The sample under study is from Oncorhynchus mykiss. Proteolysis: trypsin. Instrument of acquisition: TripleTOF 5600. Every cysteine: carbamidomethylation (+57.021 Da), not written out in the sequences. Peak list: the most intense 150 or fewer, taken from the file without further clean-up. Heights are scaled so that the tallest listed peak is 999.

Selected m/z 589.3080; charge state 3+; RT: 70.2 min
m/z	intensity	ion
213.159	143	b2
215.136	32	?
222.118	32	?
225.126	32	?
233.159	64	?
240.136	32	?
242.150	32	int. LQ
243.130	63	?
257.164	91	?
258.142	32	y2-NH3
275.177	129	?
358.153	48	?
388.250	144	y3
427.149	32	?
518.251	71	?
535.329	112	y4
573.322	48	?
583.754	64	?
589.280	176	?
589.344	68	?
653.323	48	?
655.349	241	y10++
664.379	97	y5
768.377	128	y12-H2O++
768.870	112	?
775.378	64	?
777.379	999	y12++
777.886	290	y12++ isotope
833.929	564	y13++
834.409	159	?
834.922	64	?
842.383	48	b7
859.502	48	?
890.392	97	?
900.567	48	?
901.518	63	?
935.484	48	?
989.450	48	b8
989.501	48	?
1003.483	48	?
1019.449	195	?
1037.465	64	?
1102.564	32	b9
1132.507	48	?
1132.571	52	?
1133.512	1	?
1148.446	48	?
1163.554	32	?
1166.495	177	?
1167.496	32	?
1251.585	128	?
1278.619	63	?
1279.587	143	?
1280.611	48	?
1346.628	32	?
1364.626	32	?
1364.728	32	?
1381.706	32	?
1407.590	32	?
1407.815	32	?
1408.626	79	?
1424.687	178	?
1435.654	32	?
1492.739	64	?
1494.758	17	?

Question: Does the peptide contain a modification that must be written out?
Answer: None.

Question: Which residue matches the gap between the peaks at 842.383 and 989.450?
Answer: For a gap of 147.067, the match is phenylalanine (F), with residue mass 147.068.

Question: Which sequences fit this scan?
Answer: VLEDNRDFLEFLQK
Confidence: 0.99
Lower-ranked matches: none in contention

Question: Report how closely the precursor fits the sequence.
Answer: The calculated m/z equals 589.3088; accordingly, the error equals -1.4 ppm.